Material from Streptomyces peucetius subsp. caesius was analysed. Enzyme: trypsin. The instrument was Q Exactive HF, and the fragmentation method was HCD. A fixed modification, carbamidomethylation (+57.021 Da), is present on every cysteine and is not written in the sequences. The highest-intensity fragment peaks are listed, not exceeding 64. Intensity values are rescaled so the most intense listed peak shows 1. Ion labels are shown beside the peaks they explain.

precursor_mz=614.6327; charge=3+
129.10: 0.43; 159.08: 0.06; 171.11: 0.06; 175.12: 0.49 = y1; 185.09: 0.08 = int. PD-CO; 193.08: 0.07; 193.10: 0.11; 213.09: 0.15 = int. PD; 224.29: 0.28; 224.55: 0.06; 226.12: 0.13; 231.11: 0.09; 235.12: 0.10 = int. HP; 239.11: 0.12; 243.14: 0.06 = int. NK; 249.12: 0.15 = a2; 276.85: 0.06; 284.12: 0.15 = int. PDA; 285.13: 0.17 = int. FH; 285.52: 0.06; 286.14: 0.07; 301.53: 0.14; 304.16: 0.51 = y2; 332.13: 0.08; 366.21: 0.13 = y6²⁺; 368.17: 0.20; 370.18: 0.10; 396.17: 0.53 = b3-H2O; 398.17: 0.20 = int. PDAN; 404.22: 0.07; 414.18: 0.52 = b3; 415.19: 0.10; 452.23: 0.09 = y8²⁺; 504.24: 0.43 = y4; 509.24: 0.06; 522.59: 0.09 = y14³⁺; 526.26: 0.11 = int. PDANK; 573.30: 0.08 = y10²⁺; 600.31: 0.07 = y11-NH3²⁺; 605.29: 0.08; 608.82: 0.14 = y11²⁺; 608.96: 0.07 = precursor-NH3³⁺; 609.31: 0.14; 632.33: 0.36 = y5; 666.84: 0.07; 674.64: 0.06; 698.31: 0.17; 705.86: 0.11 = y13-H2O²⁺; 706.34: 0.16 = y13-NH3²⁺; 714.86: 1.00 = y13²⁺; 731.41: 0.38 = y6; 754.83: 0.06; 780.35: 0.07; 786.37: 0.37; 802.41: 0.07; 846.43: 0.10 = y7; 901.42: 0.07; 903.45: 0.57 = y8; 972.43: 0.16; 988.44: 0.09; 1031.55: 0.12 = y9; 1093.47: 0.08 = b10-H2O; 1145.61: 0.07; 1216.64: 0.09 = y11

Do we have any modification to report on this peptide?
No, none.

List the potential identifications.
#1 EFHPDANKGDVKAEER | 0.99